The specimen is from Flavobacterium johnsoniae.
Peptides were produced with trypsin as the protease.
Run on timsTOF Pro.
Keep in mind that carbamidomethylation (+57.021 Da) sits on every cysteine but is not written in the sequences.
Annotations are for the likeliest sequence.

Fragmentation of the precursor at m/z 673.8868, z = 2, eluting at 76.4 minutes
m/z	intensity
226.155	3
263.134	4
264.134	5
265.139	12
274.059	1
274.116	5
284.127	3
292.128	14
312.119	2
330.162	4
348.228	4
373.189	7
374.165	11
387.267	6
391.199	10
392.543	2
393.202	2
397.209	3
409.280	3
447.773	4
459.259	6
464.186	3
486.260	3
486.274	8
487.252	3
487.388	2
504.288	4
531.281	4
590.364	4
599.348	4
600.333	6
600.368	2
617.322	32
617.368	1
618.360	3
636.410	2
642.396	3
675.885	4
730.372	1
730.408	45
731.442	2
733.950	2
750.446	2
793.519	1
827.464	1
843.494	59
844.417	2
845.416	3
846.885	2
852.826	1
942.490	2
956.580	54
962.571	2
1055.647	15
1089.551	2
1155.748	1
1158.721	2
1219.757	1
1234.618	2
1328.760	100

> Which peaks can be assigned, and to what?
a2 (264.134) | b2-H2O (274.116) | b2 (292.128) | b3-H2O (373.189) | b3-NH3 (374.165) | y3 (387.267) | b3 (391.199) | b4-H2O (486.274) | b4-NH3 (487.252) | b4 (504.288) | b5-H2O (599.348) | b5-NH3 (600.333) | y5 (617.322) | b5 (617.368) | y6 (730.408) | b7-H2O (827.464) | y7 (843.494) | b8-H2O (942.490) | y8 (956.580) | y9 (1055.647)

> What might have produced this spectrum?
  QYVILIDDVIR (confident)